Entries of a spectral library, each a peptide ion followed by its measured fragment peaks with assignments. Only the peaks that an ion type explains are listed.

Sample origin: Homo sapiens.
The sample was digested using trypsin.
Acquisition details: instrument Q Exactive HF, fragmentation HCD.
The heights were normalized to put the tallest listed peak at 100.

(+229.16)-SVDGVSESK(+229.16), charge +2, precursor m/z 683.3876
[230.170,100] (cleaved tag), [289.207,9] (a1), [317.202,19] (b1),
[376.276,17] (y1), [388.276,5] (a2), [416.271,8] (b2),
[463.308,12] (y2), [531.298,26] (b3), [588.319,13] (b4),
[659.392,9] (a5), [679.382,10] (y4), [687.388,6] (b5),
[835.472,15] (y6)
Posterior probability: 0.99

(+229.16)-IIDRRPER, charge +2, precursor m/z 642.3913
[112.087,18] (imm(R-NH3)), [157.108,8] (y1-H2O), [158.092,22] (y1-NH3),
[175.119,84] (y1), [230.170,100] (cleaved tag), [315.259,23] (a1),
[343.254,32] (b1), [401.214,18] (y3), [456.338,16] (b2),
[540.288,9] (y4-NH3), [546.821,12] (b7-NH3^2), [555.335,24] (b7^2),
[557.315,14] (y4), [571.365,58] (b3), [633.384,22] (prec-H2O^2),
[633.877,17] (prec-NH3^2), [1109.656,9] (b7)
Posterior probability: 0.98

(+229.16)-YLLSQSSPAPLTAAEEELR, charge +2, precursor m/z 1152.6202
[136.076,11] (imm(Y)), [175.119,29] (y1), [183.149,7] (int PL-CO),
[211.144,7] (int PL), [230.170,93] (cleaved tag), [288.203,28] (y2),
[294.181,9] (int PLT-H2O), [312.192,8] (int PLT), [365.238,36] (a1),
[393.233,100] (b1), [417.246,8] (y3), [478.322,20] (a2),
[506.318,74] (b2), [546.288,9] (y4), [591.408,9] (a3),
[619.402,39] (b3), [688.423,9] (b4-H2O), [706.434,20] (b4),
[816.482,7] (b5-H2O), [834.492,15] (b5), [918.451,7] (y8),
[921.525,12] (b6), [990.545,9] (b7-H2O), [1008.557,10] (b7),
[1128.590,14] (y10), [1176.645,8] (b9), [1296.679,25] (y12),
[1383.711,8] (y13), [1470.745,9] (y14), [1471.748,11] (y14 M+1),
[1685.836,11] (y16)
Posterior probability: 0.99

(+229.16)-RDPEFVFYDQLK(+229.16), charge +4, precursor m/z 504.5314
[120.081,70] (imm(F)), [136.076,80] (imm(Y)), [230.170,43] (cleaved tag),
[251.153,7] (b2^2), [364.200,30] (b4^2), [376.276,100] (y1),
[437.735,37] (b5^2), [484.272,7] (b2-NH3), [487.269,30] (b6^2),
[489.360,33] (y2), [501.298,12] (b2), [560.803,23] (b7^2),
[600.392,16] (y3-NH3), [699.848,10] (b9^2), [710.367,7] (b4-NH3),
[714.431,5] (y4-H2O), [727.393,7] (b4), [846.468,8] (a5),
[857.435,6] (b5-NH3), [874.462,17] (b5), [945.536,12] (a6),
[973.531,10] (b6), [1092.604,5] (a7), [1120.601,6] (b7)
Posterior probability: 0.99